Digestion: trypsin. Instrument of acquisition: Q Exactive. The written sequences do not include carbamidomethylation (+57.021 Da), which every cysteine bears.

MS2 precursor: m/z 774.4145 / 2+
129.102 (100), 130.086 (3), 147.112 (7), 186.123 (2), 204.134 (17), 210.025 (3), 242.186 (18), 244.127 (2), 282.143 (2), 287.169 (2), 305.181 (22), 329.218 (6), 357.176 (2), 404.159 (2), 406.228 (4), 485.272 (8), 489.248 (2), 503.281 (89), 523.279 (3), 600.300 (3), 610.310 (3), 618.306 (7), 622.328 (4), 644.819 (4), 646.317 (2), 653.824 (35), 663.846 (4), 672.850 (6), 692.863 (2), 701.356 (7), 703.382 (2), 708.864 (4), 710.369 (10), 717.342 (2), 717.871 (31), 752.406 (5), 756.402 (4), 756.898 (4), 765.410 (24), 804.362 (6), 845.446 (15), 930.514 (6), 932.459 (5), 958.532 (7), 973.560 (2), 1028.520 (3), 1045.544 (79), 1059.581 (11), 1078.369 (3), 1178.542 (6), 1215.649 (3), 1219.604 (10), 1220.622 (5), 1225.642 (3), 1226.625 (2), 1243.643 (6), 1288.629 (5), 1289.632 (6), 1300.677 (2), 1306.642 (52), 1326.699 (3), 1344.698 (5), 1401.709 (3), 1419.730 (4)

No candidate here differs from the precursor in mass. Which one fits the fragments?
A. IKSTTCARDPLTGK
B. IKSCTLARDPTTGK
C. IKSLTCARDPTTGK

B: IKSCTLARDPTTGK. Number of matched b and y ions: 16 for A, 27 for B and 24 for C.

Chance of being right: 98%
Annotated peaks:
y1-H2O+ 129.10
y1-NH3+ 130.09
y1+ 147.11
y2-H2O+ 186.12
y2+ 204.13
b2+ 242.19
y3-H2O+ 287.17
y3+ 305.18
b3+ 329.22
int. PTTG 357.18
y4+ 406.23
y5-H2O+ 485.27
b4+ 489.25
y5+ 503.28
b9++ 523.28
y6-H2O+ 600.30
y11++ 610.31
y6+ 618.31
b11++ 622.33
y12-H2O++ 644.82
y12++ 653.82
b12-H2O++ 663.85
b12++ 672.85
b13++ 701.36
b6+ 703.38
y13-H2O++ 708.86
y13++ 717.87
b7-H2O+ 756.40
prec-H2O++ 765.41
y8+ 845.45
b8+ 930.51
y9+ 958.53
b9-NH3+ 1028.52
b9+ 1045.54
y10+ 1059.58
a11+ 1215.65
y11+ 1219.60
b11-H2O+ 1225.64
b11-NH3+ 1226.63
b11+ 1243.64
y12-H2O+ 1288.63
y12-H2O+ isotope 1289.63
y12+ 1306.64
b12+ 1344.70
b13+ 1401.71